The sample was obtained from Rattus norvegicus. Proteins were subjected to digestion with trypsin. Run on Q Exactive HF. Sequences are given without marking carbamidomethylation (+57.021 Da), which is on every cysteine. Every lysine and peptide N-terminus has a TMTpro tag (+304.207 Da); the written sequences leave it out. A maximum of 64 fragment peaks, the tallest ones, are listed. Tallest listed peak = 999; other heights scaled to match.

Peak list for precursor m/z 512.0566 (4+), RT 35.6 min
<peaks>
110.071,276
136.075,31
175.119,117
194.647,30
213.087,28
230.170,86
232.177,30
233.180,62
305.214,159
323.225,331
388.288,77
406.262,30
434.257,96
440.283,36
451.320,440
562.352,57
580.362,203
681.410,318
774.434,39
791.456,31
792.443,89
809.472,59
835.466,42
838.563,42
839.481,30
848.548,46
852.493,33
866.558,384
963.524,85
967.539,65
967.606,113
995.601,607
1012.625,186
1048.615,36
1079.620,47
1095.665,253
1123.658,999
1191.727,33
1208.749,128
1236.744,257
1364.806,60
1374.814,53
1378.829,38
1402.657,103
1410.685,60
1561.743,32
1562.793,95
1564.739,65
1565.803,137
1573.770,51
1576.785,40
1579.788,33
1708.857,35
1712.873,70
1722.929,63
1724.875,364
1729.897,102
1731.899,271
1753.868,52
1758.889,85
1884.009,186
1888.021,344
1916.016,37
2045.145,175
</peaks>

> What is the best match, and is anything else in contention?
EKEQLQTEK, high, 99%

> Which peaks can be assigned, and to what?
305.214: whole tag; 406.262: a1; 434.257: b1; 451.320: y1; 562.352: y2-H2O; 580.362: y2; 681.410: y3; 791.456: y4-H2O; 792.443: y4-NH3; 809.472: y4; 838.563: a2; 848.548: b2-H2O; 866.558: b2; 967.606: a3; 995.601: b3; 1095.665: a4; 1123.658: b4; 1208.749: a5; 1236.744: b5; 1364.806: b6

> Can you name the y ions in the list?
y1, y2, y3 and y4.

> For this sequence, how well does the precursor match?
Expected m/z 512.0569; deviation -0.6 ppm.

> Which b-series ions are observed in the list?
b1, b2, b3, b4, b5 and b6.